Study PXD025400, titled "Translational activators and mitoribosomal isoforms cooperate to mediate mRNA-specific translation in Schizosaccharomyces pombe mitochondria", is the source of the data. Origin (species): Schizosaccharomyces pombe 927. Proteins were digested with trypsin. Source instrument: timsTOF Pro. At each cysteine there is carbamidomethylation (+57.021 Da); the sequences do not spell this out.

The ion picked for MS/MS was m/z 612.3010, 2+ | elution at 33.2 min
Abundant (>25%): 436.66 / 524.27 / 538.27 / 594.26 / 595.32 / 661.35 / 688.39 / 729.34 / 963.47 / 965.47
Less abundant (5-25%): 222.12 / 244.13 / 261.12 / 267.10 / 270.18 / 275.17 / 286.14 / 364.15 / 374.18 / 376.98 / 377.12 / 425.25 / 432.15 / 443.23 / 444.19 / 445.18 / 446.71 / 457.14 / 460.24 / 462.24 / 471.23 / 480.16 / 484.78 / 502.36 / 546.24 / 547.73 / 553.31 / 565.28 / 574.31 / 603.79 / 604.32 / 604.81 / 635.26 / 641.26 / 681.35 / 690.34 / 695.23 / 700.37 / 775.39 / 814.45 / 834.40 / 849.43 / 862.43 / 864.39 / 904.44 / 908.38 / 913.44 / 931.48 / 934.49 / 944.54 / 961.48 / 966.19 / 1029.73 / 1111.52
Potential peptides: {"LM[Oxidation]NSTSLADQK": 0.99}
Mods: oxidation on M2 | Formula: C49H86N14O20S | Theoretical neutral mass: 1222.5864 Da | Precursor error: +0.9 ppm | Matched intensity: 24% | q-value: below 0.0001 | Protein's organism: Schizosaccharomyces pombe
Peaks accounted for: 275.17 y2, 574.31 y5, 661.35 y6, 849.43 y8, 963.47 y9, 261.12 b2, 834.40 b8, 443.23 y4-H2O, 444.19 b4-H2O, 445.18 b4-NH3, 603.79 precursor-NH3^2+